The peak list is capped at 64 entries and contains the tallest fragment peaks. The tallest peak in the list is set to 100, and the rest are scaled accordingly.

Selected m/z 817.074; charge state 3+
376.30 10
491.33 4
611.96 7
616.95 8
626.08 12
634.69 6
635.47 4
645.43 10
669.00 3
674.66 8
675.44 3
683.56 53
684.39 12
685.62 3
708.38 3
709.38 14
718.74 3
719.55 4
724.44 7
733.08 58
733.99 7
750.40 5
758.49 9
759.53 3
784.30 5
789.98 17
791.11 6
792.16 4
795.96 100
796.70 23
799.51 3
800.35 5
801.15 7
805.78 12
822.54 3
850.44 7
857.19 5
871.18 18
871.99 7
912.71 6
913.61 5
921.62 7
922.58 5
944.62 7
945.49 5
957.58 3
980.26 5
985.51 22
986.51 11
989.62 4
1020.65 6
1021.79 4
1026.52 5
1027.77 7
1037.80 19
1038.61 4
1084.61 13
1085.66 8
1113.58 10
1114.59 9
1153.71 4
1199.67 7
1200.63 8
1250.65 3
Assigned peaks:
b10^2+	733.08
b9^2+	683.56
y6	985.51
b15^2+	1037.80
b12^2+	871.18
y4	709.38
y7	1084.61
b8^2+	626.08
y6 13C	986.51
y1	376.30
b7	1113.58
y7 13C	1085.66
b8-18^2+	616.95
y8	1199.67
b13^2+	944.62
b6	1026.52
y2	491.33
y14^2+	989.62
y5	822.54
y9^2+	669.00
b8	1250.65
Proposed peptide: [TMT6plex]-LEYNYNSHN[Deamidated]VYIM[Oxidation]ADK[TMT6plex] (prob. 75%); alternatively [TMT6plex]-LEYN[Deamidated]YNSHNVYIM[Oxidation]ADK[TMT6plex] (prob. 25%)
Protein: Green fluorescent protein (GFP, P42212)
Species: Aequorea victoria

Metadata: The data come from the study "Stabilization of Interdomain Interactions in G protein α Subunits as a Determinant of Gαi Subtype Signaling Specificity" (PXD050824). The sample was taken from Homo sapiens. For digestion, trypsin was used. Fragmentation by CID; spectra measured on Orbitrap Fusion. Expect fragment mass errors of up to 0.5 m/z.